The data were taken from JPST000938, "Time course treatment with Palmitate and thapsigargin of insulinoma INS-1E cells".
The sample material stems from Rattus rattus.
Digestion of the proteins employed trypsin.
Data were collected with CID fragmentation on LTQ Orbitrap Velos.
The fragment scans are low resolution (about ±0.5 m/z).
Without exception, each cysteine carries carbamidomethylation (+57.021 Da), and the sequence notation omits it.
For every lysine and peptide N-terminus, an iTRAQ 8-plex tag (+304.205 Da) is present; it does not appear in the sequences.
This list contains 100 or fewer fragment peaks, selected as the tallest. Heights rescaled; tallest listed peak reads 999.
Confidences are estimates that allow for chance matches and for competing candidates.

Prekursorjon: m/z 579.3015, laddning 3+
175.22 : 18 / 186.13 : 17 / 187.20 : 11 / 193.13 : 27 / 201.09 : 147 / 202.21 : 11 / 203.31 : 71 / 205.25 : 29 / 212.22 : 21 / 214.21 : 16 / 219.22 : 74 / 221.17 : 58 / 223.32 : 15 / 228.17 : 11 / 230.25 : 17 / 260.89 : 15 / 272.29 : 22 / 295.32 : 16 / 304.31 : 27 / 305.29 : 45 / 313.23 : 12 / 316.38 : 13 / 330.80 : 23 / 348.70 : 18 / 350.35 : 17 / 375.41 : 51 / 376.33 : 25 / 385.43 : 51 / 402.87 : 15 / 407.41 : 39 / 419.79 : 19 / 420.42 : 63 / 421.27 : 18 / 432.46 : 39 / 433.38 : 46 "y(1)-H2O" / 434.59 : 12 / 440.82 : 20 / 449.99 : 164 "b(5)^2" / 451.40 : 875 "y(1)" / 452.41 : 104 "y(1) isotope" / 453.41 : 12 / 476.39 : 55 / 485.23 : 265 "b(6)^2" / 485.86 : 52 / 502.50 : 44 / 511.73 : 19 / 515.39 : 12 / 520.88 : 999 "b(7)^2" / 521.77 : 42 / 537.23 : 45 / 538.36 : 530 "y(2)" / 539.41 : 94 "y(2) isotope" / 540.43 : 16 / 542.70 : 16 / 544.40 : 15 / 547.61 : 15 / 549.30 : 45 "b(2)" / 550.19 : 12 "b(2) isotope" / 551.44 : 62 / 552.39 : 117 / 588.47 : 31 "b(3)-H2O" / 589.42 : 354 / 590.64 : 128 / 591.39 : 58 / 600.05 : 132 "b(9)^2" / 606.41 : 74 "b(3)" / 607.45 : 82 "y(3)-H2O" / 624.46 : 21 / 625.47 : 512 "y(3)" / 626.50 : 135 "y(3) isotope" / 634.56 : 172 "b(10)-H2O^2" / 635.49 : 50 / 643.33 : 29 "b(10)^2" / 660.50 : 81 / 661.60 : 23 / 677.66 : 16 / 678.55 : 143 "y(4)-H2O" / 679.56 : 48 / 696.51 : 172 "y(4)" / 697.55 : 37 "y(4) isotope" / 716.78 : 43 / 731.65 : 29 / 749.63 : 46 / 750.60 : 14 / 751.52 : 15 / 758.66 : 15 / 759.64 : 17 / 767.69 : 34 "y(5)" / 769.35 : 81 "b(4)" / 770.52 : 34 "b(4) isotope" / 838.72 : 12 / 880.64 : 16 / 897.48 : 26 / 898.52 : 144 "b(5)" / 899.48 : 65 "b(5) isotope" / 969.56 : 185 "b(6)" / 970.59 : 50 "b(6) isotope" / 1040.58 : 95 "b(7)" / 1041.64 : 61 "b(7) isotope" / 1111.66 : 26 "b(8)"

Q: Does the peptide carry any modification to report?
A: None to report.

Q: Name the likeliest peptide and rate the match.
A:
- DEGYEAAASSK	99%